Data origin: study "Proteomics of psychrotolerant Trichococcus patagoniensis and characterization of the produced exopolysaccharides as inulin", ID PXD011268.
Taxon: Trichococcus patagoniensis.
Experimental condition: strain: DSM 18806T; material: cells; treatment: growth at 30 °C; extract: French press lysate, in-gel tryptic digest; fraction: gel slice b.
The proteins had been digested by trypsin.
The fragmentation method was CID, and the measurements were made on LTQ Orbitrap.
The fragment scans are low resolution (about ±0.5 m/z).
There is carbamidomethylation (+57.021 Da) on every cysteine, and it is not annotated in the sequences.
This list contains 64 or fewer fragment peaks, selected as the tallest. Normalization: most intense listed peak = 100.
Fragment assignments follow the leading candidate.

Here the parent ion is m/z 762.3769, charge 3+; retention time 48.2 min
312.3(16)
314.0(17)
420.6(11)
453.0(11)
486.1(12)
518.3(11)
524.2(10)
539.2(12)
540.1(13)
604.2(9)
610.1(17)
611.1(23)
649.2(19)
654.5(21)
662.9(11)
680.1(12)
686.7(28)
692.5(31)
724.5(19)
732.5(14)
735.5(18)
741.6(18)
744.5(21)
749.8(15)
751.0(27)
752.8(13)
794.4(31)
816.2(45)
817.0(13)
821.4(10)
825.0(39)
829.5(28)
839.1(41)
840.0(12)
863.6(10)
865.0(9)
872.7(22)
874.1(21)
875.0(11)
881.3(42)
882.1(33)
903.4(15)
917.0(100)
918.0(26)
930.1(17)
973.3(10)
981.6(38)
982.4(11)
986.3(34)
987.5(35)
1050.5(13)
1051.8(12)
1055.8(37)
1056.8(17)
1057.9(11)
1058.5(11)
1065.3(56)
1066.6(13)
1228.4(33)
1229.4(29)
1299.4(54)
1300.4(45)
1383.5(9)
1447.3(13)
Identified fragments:
539.2 → y4+
610.1 → y5+
839.1 → y7+
986.3 → y8+
611.1 → y10++
1383.5 → y11+
825.0 → y13++
881.3 → y14++
917.0 → y15++
981.6 → y16++
654.5 → y16+++
453.0 → b4+
1065.3 → b9+
1228.4 → b10+
1299.4 → b11+
987.5 → b17++
1055.8 → b18++
524.2 → b9-H2O++ or b5+
692.5 → y11++ or y17+++
840.0 → y7+ isotope
1229.4 → b10+ isotope
1300.4 → b11+ isotope
Suggested sequence: [-17.0265]-QVLEAIQHYYAFDNANIHR 0.99
Modifications: cyclisation to pyroglutamate on the N-terminus
Formula: C104H149N29O30
Mass error: +2.8 ppm
Matched intensity: 51%
Protein: cysteine desulfurase (C8U37_1128, A0A2T5IIS8)
Protein positions: 37-55
Protein's organism: Trichococcus patagoniensis
Precursor neutral mass: 2284.109 Da
Order not shown by the fragments: Q1-L3, Q7-H8, D13-N14, N16-I17